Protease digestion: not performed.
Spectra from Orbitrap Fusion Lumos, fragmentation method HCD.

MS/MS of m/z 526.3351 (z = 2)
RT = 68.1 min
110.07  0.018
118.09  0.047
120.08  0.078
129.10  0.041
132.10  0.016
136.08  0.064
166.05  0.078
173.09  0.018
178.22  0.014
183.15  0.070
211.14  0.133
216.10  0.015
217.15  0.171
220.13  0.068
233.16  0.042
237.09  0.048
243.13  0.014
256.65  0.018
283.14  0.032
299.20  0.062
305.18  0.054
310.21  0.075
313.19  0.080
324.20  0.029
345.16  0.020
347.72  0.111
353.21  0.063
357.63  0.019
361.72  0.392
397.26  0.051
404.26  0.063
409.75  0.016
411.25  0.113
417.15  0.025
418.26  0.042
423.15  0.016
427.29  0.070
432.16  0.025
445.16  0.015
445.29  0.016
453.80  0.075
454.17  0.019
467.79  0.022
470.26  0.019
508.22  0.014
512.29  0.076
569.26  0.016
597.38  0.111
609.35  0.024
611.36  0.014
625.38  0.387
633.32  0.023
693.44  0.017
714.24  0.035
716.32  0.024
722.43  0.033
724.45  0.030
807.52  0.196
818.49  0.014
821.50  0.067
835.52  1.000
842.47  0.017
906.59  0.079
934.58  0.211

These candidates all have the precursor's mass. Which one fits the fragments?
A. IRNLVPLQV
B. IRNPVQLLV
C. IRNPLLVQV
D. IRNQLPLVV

(D)
Matches among the b and y ions: 4 for A, 5 for B, 3 for C and 13 for D.

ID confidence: very high, 99%
Annotation: 118.09 (y1), 217.15 (y2), 427.29 (y4), 512.29 (b4), 256.65 (b4^2), 625.38 (b5), 313.19 (b5^2), 722.43 (b6), 361.72 (b6^2), 835.52 (b7), 418.26 (b7^2), 934.58 (b8), 467.79 (b8^2), 353.21 (b6-17^2), 818.49 (b7-17), 409.75 (b7-17^2), 597.38 (a5), 807.52 (a7), 906.59 (a8), 183.15 (int LP-28), 211.14 (int LP), 310.21 (int PLV)